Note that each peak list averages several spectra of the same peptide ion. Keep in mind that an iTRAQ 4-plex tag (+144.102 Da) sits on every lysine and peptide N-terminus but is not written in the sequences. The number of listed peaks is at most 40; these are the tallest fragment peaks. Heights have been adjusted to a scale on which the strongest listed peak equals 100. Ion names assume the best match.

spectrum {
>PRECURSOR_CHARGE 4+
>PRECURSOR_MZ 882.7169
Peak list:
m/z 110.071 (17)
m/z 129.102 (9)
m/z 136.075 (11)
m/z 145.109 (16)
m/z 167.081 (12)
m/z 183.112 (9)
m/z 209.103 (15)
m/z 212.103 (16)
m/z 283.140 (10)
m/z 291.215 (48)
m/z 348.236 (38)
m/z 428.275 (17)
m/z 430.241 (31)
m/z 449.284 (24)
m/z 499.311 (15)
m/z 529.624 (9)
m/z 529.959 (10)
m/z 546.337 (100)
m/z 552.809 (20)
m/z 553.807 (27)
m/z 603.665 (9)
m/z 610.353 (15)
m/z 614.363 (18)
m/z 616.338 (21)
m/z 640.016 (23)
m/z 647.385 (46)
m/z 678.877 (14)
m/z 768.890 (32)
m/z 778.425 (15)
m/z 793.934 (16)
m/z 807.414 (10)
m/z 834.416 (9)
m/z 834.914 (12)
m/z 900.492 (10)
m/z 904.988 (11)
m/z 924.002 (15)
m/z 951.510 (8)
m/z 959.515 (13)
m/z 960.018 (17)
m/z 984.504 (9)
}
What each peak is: y1 (291.22), y2 (348.24), y3 (449.28), y4 (546.34), y5 (647.39), y6 (778.43), b7++ (553.81), b8++ (610.35), b9++ (678.88), b13++ (924.00), b13+++ (616.34), b14++ (959.52), b14+++ (640.02), b11-H2O++ (793.93), immonium H (110.07), cleaved tag (145.11), b14++ iso1 (960.02)
Likeliest peptide: GFEQIKDIHFTLEAFTIENDLMTPTGK (90%)
PTMs: only the fixed ones
Formula: C152[13C]9H251N36[15N]3O47S
Theoretical neutral mass: 3526.8383 Da
Share of listed intensity explained: 60%

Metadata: Derived from Plasmodium falciparum. Tandem mass spectra were obtained by HCD.